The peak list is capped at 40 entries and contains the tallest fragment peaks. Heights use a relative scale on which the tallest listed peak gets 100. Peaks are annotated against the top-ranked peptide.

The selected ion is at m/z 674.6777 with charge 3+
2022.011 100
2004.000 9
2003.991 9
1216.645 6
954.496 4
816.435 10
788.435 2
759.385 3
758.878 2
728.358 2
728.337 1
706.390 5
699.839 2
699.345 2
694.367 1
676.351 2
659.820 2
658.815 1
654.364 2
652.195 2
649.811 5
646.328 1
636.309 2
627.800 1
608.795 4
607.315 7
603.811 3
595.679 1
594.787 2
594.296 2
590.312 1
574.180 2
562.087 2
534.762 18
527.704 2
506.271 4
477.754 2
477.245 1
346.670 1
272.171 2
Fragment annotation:
mz,ion
2022.011,precursor
534.762,b9^2
816.435,b7
607.315,y5
649.811,b11-18^2
706.390,y6
954.496,y8
506.271,y4
759.385,b13^2 iso1
758.878,b13^2
272.171,y2
699.839,b12-17^2
477.754,y8^2
594.787,y10-18^2
699.345,b12-18^2
788.435,a7
658.815,b11^2
477.245,b8^2
Best hit: STRPFVQHDFTVTYAPR 90%
PTMs: none | Monoisotopic mass: 2021.0119 Da | Matched intensity: 74% | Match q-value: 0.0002 | Protein match: TonB-dependent outer membrane receptor ChvT (chvT, A0A0H3CCA6) | Protein positions: 1033-1049 | Taxon: Caulobacter vibrioides | Neutral mass: 2021.011 Da | Order not fixed by the main ion series: S1-Q7, F10-T11, Y14-A15, P16-R17

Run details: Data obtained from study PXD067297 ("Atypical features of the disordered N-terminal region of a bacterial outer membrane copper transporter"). Organism: Caulobacter vibrioides NA1000. Protein cleavage by trypsin. The instrument was timsTOF Pro.